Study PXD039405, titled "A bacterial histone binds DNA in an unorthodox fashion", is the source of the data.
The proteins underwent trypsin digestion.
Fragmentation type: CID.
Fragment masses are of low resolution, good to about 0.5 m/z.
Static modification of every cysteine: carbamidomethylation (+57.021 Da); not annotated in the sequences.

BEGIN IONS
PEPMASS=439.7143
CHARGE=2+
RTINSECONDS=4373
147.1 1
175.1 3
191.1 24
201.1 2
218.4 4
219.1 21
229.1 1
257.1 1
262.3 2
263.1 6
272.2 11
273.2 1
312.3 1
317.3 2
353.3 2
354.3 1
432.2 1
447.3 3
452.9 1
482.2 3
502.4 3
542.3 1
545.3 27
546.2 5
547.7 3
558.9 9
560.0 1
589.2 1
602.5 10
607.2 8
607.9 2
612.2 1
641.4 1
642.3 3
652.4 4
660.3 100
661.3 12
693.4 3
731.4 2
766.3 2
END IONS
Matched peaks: 175.1 (y1 +R) | 272.2 (y2 +P) | 432.2 (y3 +C) | 545.3 (y4 +L) | 660.3 (y5 +D) | 219.1 (b2 +AF) | 447.3 (b4 +DL) | 607.2 (b5 +C) | 642.3 (y5-H2O) | 191.1 (a2) | 546.2 (y4+i) | 661.3 (y5+i)
Leading candidate: AFDLCPR
Conf.: 99%
Formula: C38H59N11O11S
Mass error: +2.8 ppm
Backbone bonds with an ion: 5 of 6
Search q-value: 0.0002
Protein match: Phenylalanine--tRNA ligase beta subunit (pheT, Q6MMJ1)
Residues: 214-220
Organism: Bdellovibrio bacteriovorus
Precursor neutral mass: 877.414 Da
Order not fixed by the main ion series: A1-F2